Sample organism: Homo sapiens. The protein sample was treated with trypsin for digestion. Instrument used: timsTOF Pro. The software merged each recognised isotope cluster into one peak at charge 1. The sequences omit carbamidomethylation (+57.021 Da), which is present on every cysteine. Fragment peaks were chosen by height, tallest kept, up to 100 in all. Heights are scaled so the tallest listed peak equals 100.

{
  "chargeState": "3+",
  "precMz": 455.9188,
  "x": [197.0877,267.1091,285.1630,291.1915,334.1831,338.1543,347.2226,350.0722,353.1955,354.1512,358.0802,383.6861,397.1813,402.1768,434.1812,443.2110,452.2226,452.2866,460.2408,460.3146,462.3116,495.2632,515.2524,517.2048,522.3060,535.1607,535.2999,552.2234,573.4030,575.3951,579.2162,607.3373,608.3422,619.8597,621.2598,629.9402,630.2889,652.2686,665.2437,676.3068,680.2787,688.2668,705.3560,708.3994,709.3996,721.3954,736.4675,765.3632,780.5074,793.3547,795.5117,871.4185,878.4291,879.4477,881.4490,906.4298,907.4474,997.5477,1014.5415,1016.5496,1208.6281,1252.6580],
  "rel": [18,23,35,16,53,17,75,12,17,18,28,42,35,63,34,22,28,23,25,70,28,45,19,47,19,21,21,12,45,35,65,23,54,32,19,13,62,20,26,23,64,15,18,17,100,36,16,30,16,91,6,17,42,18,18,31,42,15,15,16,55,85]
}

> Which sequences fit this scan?
ITHYN[Deamidated]YLILSK
Probability: 0.98

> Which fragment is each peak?
334.18 is b3-H2O, 347.22 is y3, 397.18 is b6 2+, 402.18 is internal THY, 460.31 is y4, 515.25 is b4, 517.20 is internal THYN[Deamidated], 573.40 is y5, 579.22 is internal HYN[Deamidated]Y, 630.29 is b5, 736.47 is y6, 793.35 is b6, 906.43 is b7, 1014.54 is y8, 1252.66 is y10

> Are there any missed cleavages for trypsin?
There are none.

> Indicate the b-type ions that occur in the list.
b4, b5, b6 and b7.